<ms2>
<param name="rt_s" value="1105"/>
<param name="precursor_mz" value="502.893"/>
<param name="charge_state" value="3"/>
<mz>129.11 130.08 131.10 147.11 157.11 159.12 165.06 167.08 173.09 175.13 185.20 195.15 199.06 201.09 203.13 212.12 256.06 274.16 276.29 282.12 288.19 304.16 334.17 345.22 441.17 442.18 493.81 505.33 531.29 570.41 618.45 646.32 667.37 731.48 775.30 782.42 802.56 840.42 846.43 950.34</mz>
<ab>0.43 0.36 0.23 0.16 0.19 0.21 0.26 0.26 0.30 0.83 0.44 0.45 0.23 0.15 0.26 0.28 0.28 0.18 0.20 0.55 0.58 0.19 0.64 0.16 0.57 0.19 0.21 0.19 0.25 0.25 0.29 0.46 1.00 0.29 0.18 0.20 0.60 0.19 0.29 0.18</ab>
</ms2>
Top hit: FQGHSPADPEHER
Chance of being right: 99%
Molecular formula: C64H91N21O22
Calculated monoisotopic mass: 1505.6648 Da
Share of listed intensity explained: 35%
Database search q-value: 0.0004
Source protein: Transketolase-like pyrimidine-binding domain-containing protein (AB1Y20_007829, A0AB34ISY3)
Taxon: Prymnesium parvum
Stretches of unproven order: F1-Q2, G3-S5, P6-A7
Fragment assignments: 667.37 -> y5 | 175.13 -> y1 | 334.17 -> y5++ | 441.17 -> y3 | 570.41 -> y4 | 782.42 -> y6 | 276.29 -> b2 | 442.18 -> y3 iso1 | 157.11 -> y1-H2O | 840.42 -> b8 | 304.16 -> y2 | 950.34 -> y8

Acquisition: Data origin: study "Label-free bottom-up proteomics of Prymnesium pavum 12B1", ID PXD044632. Sample species: Prymnesium parvum. Experimental condition: strain: 12B1; material: lyophilized cell pellet; extract: tryptic peptides (urea/SDS lysate). Protein cleavage by trypsin. Instrument: Orbitrap Fusion, HCD. Expect fragment mass errors of up to 0.5 m/z.